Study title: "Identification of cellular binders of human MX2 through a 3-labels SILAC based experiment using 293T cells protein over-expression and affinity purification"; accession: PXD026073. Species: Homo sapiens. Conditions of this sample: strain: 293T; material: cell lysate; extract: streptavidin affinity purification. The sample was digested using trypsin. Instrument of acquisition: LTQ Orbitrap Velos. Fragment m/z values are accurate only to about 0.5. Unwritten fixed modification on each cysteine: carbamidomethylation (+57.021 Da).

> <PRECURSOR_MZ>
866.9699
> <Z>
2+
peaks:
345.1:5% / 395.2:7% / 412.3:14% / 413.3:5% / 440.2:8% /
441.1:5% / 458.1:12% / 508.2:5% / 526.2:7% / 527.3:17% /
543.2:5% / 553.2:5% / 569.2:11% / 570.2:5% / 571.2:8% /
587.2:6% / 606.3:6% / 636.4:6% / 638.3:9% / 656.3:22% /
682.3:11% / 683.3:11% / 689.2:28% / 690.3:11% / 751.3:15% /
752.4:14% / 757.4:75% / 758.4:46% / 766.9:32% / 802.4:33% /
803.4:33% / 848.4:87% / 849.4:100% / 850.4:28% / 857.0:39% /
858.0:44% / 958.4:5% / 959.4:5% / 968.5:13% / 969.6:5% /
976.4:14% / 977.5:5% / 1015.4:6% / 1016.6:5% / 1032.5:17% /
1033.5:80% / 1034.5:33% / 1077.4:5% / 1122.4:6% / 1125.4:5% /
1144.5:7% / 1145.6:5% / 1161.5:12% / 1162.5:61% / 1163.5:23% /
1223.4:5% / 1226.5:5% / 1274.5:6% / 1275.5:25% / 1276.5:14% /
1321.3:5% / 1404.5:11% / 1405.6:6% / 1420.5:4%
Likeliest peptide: LSQELEYLTEDVK(+4.03)R(+6.02) - very strong, 99%
Modified residues: a SILAC label on K13 and a heavy SILAC label on R14; Formula: C69[13C]6H119[2H]4N19O27; Precursor mass error: -2.1 ppm; Matched intensity: 55%; Protein: Nucleoprotein TPR (TPR, P12270); Protein positions: 134-147; Observed mass: 1731.925 Da
Peak identities:
395.2,y3-NH3
412.3,y3
413.3,y3 13C
440.2,b4-H2O
458.1,b4
508.2,y8-H2O 2+
527.3,y4
543.2,a5
553.2,b5-H2O
571.2,b5
638.3,y5-H2O or y10 2+
656.3,y5
682.3,b6-H2O
683.3,b6-NH3
757.4,y6
758.4,y6 13C
766.9,y12 2+
858.0,prec-H2O 2+
958.4,b8-H2O
976.4,b8
977.5,b8 13C
1015.4,y8-H2O
1033.5,y8
1034.5,y8 13C
1077.4,b9
1144.5,y9-H2O
1162.5,y9
1163.5,y9 13C
1275.5,y10
1276.5,y10 13C
1404.5,y11
1405.6,y11 13C
1420.5,b12